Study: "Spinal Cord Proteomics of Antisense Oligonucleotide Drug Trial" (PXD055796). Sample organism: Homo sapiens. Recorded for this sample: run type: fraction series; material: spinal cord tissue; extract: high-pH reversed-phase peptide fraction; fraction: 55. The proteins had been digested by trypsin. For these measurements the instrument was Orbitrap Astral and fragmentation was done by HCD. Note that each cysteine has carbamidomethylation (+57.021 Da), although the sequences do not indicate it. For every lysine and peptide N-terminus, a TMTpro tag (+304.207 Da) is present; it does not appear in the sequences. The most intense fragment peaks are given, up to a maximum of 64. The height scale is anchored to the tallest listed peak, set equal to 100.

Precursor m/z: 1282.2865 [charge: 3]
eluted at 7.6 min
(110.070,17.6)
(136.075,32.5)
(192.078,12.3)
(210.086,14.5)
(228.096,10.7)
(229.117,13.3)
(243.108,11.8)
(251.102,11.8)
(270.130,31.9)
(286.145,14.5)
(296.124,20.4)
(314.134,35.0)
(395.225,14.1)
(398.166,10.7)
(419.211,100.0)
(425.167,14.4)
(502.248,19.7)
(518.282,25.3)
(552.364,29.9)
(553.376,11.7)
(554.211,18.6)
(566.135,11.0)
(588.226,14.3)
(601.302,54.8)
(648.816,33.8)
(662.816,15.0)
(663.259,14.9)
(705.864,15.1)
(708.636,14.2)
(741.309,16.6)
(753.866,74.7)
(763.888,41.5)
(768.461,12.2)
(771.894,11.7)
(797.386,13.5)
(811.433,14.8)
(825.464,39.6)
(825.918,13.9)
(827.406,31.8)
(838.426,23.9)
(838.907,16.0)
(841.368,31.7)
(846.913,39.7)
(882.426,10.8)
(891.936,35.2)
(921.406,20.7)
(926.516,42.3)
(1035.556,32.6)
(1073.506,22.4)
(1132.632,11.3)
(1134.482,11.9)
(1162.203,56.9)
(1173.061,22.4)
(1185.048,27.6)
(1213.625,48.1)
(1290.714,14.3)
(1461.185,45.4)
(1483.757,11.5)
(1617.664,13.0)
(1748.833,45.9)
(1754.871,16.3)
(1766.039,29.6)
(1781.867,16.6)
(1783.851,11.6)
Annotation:
y2 +TK 552.364
y5 +GSE 825.464
y6 +T 926.516
y9 +SEA 1213.625
b4^2 419.211
b6 +VV 1035.556
b6^2 518.282
b8^2 +EC 662.816
b12 1781.867
b17^2 1173.061
y12-17 1483.757
b10-18^2 753.866
b11-18^2 846.913
b12-18^2 882.426
internal PES-18 296.124
internal PES 314.134
internal SSYS 425.167
imm(H) 110.070
imm(Y) 136.075
Putative peptide: EHEHVVECISWAPESSYSSISEATGSETK
Confidence: 0.90
Next best: none
Theoretical neutral mass: 3843.8395 Da
Mass error: -0.5 ppm
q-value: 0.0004
Protein match: Platelet-activating factor acetylhydrolase IB subunit beta (PAFAH1B1, P43034)
Protein's organism: Homo sapiens
Neutral mass: 3843.838 Da